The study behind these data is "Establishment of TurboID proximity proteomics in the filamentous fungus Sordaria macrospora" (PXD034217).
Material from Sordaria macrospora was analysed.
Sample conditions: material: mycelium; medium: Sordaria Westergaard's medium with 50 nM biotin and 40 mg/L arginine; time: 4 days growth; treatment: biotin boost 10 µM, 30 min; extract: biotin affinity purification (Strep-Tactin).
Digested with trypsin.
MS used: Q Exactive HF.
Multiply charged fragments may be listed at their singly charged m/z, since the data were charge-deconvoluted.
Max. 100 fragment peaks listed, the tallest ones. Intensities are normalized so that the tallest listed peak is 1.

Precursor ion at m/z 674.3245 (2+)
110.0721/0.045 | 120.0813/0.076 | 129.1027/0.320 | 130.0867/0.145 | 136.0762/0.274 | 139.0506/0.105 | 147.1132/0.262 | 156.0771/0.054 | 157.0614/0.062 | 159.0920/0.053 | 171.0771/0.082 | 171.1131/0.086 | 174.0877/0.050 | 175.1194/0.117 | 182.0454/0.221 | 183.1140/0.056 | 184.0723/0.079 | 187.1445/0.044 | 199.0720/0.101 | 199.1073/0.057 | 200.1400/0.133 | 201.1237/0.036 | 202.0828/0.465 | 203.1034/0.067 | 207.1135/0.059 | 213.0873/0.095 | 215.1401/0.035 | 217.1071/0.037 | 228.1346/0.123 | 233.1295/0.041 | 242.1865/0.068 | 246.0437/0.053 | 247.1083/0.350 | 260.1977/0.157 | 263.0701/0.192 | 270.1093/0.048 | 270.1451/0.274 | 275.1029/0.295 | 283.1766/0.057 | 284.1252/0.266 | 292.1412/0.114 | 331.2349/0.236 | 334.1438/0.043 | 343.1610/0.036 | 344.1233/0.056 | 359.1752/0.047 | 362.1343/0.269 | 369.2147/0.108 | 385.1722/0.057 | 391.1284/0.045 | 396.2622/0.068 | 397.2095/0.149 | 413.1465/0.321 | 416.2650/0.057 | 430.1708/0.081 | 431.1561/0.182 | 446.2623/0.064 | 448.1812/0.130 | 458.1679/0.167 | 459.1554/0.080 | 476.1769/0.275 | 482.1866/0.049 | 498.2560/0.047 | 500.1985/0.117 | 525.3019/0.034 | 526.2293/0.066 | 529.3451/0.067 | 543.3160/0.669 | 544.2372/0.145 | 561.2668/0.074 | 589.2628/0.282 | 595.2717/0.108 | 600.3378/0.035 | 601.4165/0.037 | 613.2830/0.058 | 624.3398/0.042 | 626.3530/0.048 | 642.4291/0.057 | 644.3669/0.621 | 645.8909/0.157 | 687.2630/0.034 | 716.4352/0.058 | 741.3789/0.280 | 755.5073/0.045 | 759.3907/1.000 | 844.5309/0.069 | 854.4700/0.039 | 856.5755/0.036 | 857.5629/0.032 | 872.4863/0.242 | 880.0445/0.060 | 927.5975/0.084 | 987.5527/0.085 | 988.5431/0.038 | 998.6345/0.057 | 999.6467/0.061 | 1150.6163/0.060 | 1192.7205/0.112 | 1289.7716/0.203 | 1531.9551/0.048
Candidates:
1) [Gln->pyro-Glu]-QYSNIDTPDALK (prob. 99%)
Modifications: cyclisation to pyroglutamate on the N-terminus
Chemical formula: C59H90N14O22
Theoretical neutral mass: 1346.6354 Da
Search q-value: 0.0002
Source protein: Uncharacterized protein (SMACR_02671, A0A8S9A356)
Location: 263-274
Order taken from the database: Q1-Y2
Annotation:
ion	m/z
y_1-H2O	129.1027
y_1-NH3	130.0867
imm(Y)	136.0762
y_1	147.1132
internal-TP-CO	171.1131
internal-SN-CO	174.0877
internal-SN-H2O	184.0723
internal-TP	199.1073
internal-NI-CO	200.1400
internal-SN	202.0828
internal-PD	213.0873
internal-NI	228.1346
y_2-H2O	242.1865
a_2	247.1083
y_2	260.1977
b_2	275.1029
internal-PDA	284.1252
y_3	331.2349
a_3	334.1438
internal-NID	343.1610
b_3-H2O	344.1233
b_3	362.1343
internal-TPDA	385.1722
internal-PDAL	397.2095
y_4	446.2623
a_4	448.1812
b_4-H2O	458.1679
b_4-NH3	459.1554
b_4	476.1769
y_5-H2O	525.3019
y_5	543.3160
a_5	561.2668
b_5	589.2628
y_6-H2O	626.3530
y_6	644.3669
b_6-NH3	687.2630
y_7-H2O	741.3789
y_7	759.3907
y_8-H2O	854.4700